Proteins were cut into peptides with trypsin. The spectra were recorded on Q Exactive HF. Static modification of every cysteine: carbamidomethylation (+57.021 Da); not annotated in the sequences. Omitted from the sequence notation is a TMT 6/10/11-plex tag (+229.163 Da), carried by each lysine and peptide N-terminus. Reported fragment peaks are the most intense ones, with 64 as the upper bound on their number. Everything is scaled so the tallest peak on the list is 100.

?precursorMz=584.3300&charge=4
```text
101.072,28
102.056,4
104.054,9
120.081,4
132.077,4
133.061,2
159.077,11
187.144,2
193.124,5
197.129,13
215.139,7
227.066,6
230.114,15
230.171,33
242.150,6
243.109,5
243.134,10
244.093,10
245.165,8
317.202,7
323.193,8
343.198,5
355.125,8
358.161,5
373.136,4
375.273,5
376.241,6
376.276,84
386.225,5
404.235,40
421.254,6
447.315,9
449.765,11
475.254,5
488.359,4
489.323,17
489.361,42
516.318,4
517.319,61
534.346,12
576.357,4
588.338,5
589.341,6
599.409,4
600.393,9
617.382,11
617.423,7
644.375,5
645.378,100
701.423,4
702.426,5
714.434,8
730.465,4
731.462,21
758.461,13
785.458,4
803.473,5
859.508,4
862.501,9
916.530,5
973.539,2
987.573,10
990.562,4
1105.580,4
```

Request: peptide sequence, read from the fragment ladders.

The precursor m/z of 584.3300 at charge 4+ translates to a neutral mass of 2333.291 Da.

y ladder as read from the C-terminus, with water plus a proton (19.018) as the base:
y1 376.276: +357.258 = K(+229.16)
y2 489.361: +113.085 = L/I
y3 617.423: +128.062 = Q
y4 731.462: +114.039 = N
y5 862.501: +131.039 = M
y6 990.562: +128.061 = Q
y7 1105.580: +115.018 = D
Beyond the last y ion, up to the whole peptide (MH+): 1228.72 = residues not identified by this step

Stepping through the b ions from the N-terminus, beginning from a proton (1.007):
b1 317.202: +316.195 = S with the terminal +229.16
b2 404.235: +87.033 = S
b3 517.319: +113.084 = L/I
b4 645.378: +128.059 = Q
b5 758.461: +113.083 = L/I
b6 859.508: +101.047 = T
b7 916.530: +57.022 = G
b8 987.573: +71.043 = A

Given the precursor mass, the b ion at 987.573 and the y ion at 1105.580 break bonds that are 242.15 apart: residues not identified by this step

That gives SSLQLTGA<242.15>DQMNQLK; these steps do not settle the rest. I and L are not distinguished.

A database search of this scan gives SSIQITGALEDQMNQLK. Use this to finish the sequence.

LE weighs 242.127, for the gap of 242.15.
Peptide mass: 2333.267 Da (calculated).

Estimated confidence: 90%
Assigned peaks:
immonium Q 101.072
immonium E 102.056
immonium M 104.054
internal TG 159.077
internal IT-CO 187.144
internal IT-H2O 197.129
internal IT 215.139
internal TGA 230.114
tag ion 230.171
internal IQ 242.150
internal NQ 243.109
internal LE 243.134
internal DQ 244.093
b1 317.202
internal QIT 343.198
internal EDQ-H2O 355.125
internal LED 358.161
internal EDQ 373.136
a2 376.241
y1 376.276
b2-H2O 386.225
b2 404.235
a3 489.323
y2 489.361
b3 517.319
y3-H2O 599.409
y3-NH3 600.393
a4 617.382
y3 617.423
b4 645.378
y4-NH3 714.434
a5 730.465
y4 731.462
b5 758.461
b6 859.508
y5 862.501
b7 916.530
y6-NH3 973.539
b8 987.573
y6 990.562
y7 1105.580